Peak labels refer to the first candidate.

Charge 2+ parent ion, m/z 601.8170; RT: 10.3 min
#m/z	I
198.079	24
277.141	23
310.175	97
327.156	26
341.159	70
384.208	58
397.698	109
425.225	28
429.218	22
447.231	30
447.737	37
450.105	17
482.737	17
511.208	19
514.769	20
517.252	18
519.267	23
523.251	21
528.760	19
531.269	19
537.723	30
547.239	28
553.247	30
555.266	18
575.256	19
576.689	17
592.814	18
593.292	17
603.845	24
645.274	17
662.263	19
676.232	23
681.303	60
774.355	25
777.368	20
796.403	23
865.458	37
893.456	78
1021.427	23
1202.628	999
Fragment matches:
- 310.175: y2
- 341.159: b6^2+
- 397.698: b7^2+
- 447.231: b8^2+
- 528.760: b9^2+
- 553.247: b5
- 592.814: precursor-H2O^2+
- 681.303: b6
- 777.368: b7-NH3
- 865.458: a8
- 893.456: b8
- 1202.628: precursor
Sequence: RDGHSQLVYK
Posterior probability: 0.99
Molecular formula: C52H83N17O16; Precursor mass error: -0.8 ppm; Intensity explained: 71%; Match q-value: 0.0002; Source protein: RNA-binding protein Hfq (hfq, P0C107); Protein positions: 49-58; Species: Brucella abortus; Neutral mass: 1201.619 Da

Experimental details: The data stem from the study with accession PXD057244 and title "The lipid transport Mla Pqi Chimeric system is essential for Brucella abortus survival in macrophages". Species of origin: Brucella abortus. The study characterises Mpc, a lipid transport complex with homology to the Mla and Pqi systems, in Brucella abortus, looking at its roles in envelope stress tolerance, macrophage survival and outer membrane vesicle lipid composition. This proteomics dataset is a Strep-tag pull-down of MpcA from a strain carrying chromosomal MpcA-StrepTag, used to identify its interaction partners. Sample details: material: cell lysate; extract: Strep-tag affinity pull-down of MpcA (MagStrep XT beads). Proteins were proteolysed with trypsin. These spectra were measured on timsTOF Pro.